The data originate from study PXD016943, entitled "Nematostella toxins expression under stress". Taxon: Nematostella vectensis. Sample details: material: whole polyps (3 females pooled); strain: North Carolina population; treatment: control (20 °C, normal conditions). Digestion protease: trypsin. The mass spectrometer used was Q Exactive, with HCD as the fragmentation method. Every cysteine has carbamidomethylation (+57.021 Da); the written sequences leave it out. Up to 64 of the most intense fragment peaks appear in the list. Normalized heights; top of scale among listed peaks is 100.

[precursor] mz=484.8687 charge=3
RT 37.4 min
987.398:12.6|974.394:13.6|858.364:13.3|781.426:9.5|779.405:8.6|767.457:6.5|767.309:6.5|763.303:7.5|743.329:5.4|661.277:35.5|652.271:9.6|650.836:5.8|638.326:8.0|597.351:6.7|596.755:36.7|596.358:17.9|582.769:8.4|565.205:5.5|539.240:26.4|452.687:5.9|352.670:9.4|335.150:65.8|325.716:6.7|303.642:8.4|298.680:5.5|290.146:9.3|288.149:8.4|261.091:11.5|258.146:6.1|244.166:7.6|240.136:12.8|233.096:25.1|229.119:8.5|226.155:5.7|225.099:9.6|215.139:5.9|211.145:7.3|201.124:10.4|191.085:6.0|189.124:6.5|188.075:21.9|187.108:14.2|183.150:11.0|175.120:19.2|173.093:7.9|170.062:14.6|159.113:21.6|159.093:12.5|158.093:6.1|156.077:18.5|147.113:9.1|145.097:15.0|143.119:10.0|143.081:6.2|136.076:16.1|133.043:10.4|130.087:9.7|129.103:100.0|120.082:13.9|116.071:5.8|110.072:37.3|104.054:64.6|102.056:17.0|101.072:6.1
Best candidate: MEDLENDRDCR (99%)
Molecular formula: C54H89N19O24S2
Calculated mass: 1451.5769 Da
Error: +5.0 ppm
Matched intensity: 35%
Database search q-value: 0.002
From protein: Uncharacterized protein (NEMVEDRAFT_v1g114899, A7SE54)
Position in protein: 41-51
Neutral mass: 1451.584 Da
Residues the ladder does not order: L4-D7, R8-D9
Peak identities: imm E at 102.06, imm M at 104.05, imm C(cam) at 133.04, y1-NH3 at 158.09, y1 at 175.12, a2 at 233.10, b2 at 261.09, y4^2+ at 303.64, y2 at 335.15, y8^2+ at 539.24, y9^2+ at 596.76, y10-H2O^2+ at 652.27, y10^2+ at 661.28